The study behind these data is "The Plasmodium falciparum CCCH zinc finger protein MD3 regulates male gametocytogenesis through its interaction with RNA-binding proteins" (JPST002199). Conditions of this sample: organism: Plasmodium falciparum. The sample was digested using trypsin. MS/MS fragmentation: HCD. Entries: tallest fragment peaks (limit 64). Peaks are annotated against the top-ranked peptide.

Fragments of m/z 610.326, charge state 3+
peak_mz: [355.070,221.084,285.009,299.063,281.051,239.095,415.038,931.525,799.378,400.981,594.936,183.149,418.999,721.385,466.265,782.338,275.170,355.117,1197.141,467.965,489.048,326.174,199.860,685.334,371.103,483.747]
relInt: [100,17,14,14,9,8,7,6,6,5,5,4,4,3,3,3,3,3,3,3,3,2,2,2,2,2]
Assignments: 275.170 -> y2+, 721.385 -> y6+, 931.525 -> y8+, 466.265 -> y8++, 685.334 -> b6+, 799.378 -> b7+, 782.338 -> b7-NH3+
Candidate: KC(cam)PVAENVPIDFLAQK
Confidence: 0.90
Next best: n/a
Mods: carbamidomethylation on C2 | Molecular formula: C82H133N21O24S | Share of listed intensity explained: 11% | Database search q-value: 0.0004 | Order taken from the database: K1-E6, P9-I10, D11-A14, Q15-K16